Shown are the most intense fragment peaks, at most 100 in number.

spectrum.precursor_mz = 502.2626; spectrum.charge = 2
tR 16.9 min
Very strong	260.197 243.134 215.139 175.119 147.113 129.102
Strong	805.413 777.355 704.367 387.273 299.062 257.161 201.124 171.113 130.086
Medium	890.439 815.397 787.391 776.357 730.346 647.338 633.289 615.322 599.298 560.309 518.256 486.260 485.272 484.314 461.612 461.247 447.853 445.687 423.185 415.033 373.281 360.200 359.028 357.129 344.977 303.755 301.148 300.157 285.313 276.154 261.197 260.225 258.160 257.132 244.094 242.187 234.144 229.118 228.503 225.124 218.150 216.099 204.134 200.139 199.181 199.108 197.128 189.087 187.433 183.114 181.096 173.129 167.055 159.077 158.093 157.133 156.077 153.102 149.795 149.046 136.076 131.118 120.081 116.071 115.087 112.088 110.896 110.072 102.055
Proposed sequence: TPTGSSLANR (confidence 0.99)
Chemical formula: C40H70N14O16 | Calculated mass: 1002.5094 Da | Explained intensity: 20% | Bond coverage: 6 of 9 | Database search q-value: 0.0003 | Order not shown by the fragments: T1-P2, S6-L7, A8-N9
Matched peaks:
y1+: 175.119
y8+: 805.413
y7+: 704.367
a2+: 171.113
y1-NH3+: 158.093
y3+: 360.200
b2+: 199.108
y5+: 560.309
imm. R-NH3: 112.088
y6+: 647.338
y8-H2O+: 787.391
b2-H2O+: 181.096
b3+: 300.157

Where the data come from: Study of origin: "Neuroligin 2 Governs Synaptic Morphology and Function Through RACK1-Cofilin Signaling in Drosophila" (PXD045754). Taxon: Drosophila melanogaster. Sample conditions: extract: affinity pull-down. The digesting enzyme was trypsin. Instrument = Q Exactive; fragmentation = HCD.